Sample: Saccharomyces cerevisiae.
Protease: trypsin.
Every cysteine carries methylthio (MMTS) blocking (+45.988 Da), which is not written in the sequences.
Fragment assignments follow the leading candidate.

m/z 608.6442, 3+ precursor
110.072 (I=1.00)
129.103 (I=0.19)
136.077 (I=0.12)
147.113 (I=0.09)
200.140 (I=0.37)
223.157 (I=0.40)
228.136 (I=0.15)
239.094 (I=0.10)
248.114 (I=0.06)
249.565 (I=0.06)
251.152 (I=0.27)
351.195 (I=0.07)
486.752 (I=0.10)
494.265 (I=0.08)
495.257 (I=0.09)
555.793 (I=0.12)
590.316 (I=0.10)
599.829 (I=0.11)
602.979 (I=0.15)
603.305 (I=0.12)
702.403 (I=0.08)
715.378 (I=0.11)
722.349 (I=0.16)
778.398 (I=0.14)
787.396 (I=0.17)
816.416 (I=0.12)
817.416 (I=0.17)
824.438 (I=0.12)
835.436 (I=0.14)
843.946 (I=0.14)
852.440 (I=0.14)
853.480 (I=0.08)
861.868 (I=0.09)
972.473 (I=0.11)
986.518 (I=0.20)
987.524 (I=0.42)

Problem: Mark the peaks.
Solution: 110.072 Imm-H, 129.103 y1-H2O, 136.077 Imm-Y, 147.113 y1, 223.157 a2, 251.152 b2, 486.752 y8 2+, 495.257 b8 2+, 602.979 precursor-NH3 3+, 603.305 y10-NH3 2+, 715.378 b6, 722.349 y6, 778.398 y13-H2O 2+, 787.396 y13 2+, 817.416 y7-H2O, 835.436 y7, 843.946 y14 2+, 852.440 b7

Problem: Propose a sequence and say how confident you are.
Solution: HITSYLHHLYTSSHK (prob. 99%)

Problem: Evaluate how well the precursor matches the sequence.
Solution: The error is -0.4 ppm, given a calculated m/z of 608.6444.

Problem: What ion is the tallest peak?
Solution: The annotation at m/z 110.072 is Imm-H, which stands for the immonium ion of histidine.

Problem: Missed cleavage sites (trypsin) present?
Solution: It has none.

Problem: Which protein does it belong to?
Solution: Protein MAM3 (MAM3, Q12296), residues 409 to 423.